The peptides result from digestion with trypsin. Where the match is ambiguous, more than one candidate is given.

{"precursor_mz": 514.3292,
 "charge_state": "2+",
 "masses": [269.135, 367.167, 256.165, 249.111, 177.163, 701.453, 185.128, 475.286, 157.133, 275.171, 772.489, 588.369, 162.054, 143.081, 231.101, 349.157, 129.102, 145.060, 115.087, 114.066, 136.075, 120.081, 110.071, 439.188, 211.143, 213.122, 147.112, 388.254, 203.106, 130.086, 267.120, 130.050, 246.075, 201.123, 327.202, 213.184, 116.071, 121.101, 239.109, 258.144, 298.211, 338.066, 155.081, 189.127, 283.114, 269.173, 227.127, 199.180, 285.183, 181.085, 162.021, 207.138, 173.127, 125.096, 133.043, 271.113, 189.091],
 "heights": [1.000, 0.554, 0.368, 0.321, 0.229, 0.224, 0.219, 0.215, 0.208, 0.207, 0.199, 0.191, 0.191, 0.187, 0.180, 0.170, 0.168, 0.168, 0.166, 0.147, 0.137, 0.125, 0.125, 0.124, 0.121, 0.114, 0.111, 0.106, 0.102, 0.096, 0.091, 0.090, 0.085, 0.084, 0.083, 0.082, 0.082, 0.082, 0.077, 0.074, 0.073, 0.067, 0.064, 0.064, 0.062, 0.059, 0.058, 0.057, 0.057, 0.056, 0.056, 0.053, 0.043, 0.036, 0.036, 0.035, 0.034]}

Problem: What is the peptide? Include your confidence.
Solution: AALAILSLGAK (confidence 0.99)

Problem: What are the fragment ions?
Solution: 256.17 -> b3, 701.45 -> y7, 475.29 -> y5, 275.17 -> y3, 772.49 -> y8, 588.37 -> y6, 143.08 -> b2, 129.10 -> y1-H2O, 115.09 -> a2, 147.11 -> y1, 388.25 -> y4, 130.09 -> y1-NH3, 201.12 -> y2-NH3, 327.20 -> b4, 258.14 -> y3-NH3, 298.21 -> int LAI

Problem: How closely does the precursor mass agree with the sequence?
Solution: By calculation the m/z is 514.3291, which means an error of +0.1 ppm.

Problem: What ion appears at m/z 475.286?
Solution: The peak at m/z 475.286 is y5: the last 5 residues (SLGAK), charge 1+.